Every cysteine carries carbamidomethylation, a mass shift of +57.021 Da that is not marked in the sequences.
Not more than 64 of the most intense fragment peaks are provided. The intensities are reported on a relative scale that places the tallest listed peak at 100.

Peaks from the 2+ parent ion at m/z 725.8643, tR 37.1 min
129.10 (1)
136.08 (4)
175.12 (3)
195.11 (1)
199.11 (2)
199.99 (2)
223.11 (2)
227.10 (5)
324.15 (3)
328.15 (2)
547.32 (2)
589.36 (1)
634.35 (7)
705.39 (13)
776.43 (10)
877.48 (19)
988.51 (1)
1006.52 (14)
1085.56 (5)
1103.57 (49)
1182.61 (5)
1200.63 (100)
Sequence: YSPPETAASATSLR, probability 99%
Mods: none
Chemical formula: C62H99N17O23
Matched intensity: 98%
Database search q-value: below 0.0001
Residues whose order the peaks leave open: Y1-S2, A10-L13
Peak annotations: 175.12 is y1 | 547.32 is y5 | 634.35 is y6 | 705.39 is y7 | 776.43 is y8 | 877.48 is y9 | 1006.52 is y10 | 1103.57 is y11 | 1200.63 is y12 | 988.51 is y10-H2O | 1085.56 is y11-H2O | 1182.61 is y12-H2O | 223.11 is a2 | 195.11 is PP internal | 199.11 is PE-CO internal | 227.10 is PE internal | 324.15 is PPE internal | 328.15 is PET internal | 136.08 is Imm-Y

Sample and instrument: Recorded for this sample: organism: Treponema phagedenis; material: cell pellet. Digest: trypsin. Tandem mass spectra were obtained on Q Exactive.